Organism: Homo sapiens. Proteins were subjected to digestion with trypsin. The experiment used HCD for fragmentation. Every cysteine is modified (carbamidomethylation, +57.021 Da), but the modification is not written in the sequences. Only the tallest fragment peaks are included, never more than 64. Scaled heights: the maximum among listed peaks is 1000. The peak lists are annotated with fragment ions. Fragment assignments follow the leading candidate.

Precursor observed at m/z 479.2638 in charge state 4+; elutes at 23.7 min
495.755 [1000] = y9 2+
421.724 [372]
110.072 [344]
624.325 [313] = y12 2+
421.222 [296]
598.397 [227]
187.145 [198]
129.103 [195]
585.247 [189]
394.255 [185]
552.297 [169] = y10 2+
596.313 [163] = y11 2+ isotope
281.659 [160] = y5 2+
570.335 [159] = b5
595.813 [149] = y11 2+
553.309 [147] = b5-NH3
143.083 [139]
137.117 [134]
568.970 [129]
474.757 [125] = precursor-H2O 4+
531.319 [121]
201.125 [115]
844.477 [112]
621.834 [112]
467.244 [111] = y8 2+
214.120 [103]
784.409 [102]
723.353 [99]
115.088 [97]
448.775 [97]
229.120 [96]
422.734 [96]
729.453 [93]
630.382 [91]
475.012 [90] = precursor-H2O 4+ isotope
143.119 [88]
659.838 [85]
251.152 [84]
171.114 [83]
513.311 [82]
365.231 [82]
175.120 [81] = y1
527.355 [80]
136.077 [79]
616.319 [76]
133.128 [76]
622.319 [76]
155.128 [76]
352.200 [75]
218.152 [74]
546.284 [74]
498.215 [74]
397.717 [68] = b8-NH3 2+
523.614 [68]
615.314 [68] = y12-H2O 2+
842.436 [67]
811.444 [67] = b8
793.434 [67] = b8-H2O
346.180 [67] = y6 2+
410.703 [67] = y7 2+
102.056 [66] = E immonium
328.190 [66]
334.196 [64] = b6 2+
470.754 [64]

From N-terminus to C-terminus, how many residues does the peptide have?
Its length is 18 residues.

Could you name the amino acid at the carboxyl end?
The residue is arginine (R).

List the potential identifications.
KRVEGPGSLGLEESGSRR, high

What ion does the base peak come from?
Ion y9 2+ is the peak at m/z 495.755: the last 9 residues (GLEESGSRR), charge 2+.

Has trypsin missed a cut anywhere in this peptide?
Total missed: 3 (after K1, R2 and R17).